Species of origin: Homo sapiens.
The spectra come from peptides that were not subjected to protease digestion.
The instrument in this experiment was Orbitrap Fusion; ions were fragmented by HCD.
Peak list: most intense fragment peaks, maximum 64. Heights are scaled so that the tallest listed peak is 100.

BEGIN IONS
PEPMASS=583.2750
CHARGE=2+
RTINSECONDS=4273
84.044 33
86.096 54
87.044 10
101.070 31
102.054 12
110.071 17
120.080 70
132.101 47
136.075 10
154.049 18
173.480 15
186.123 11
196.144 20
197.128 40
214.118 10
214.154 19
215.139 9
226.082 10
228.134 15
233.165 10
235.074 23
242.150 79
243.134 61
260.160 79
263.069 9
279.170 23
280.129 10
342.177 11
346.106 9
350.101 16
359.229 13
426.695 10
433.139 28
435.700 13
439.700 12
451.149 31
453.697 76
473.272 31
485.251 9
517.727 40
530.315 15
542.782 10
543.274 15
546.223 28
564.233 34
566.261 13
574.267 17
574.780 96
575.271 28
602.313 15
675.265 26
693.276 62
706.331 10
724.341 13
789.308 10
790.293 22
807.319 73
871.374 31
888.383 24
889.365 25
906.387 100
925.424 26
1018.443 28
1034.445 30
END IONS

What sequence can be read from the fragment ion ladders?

The 2+ precursor ion, m/z 583.2750, has neutral mass 1164.535 Da.

y ladder (C-terminus first), start = water + proton (19.018):
y1 132.101: +113.083 = L/I
y2 260.160: +128.059 = Q
y3 359.229: +99.069 = V
y4 473.272: +114.043 = N
y5 602.313: +129.041 = E
From: last y ion; to: whole peptide (MH+); difference: 563.23 = a gap, left open

The b series goes from the N-terminus, and its starting value is a proton (1.007):
b2 235.074: +234.067 = a gap (could be C + M, or M(+15.99) + S, in either order)
b3 350.101: +115.027 = D
b4 451.149: +101.048 = T
b5 564.233: +113.084 = L/I
b6 693.276: +129.043 = E
b7 807.319: +114.043 = N
b8 906.387: +99.068 = V
b9 1034.445: +128.058 = Q
Remainder from the last b ion to MH+ minus water: 113.09 = L/I

Reading, N- to C-terminus: [234.067 Da]DTLENVQL (unresolved stretches are given as masses). L is written for L/I.

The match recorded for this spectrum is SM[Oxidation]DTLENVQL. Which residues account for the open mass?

234.067 = SM[Oxidation] (calculated 234.067)
The peptide's calculated mass is 1164.533 Da.

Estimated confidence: 99%
Matched peaks: 906.39 b_8, 260.16 y_2, 242.15 y_2-H2O, 807.32 b_7, 693.28 b_6, 243.13 y_2-NH3, 86.10 Imm-L/I, 132.10 y_1, 197.13 internal-TL-H2O, 564.23 b_5, 84.04 Imm-E-H2O, 451.15 b_4, 473.27 y_4, 101.07 Imm-Q, 1034.45 b_9, 546.22 b_5-H2O, 433.14 b_4-H2O, 675.27 b_6-H2O, 889.37 b_8-NH3, 888.38 b_8-H2O, 235.07 b_2, 790.29 b_7-NH3, 574.27 precursor-H2O++, 350.10 b_3, 602.31 y_5, 228.13 internal-VQ, 359.23 y_3, 102.05 Imm-E, 186.12 internal-NV-CO, 342.18 internal-NVQ, 789.31 b_7-H2O, 214.12 internal-NV, 215.14 internal-TL, 263.07 internal-M[Oxidation]D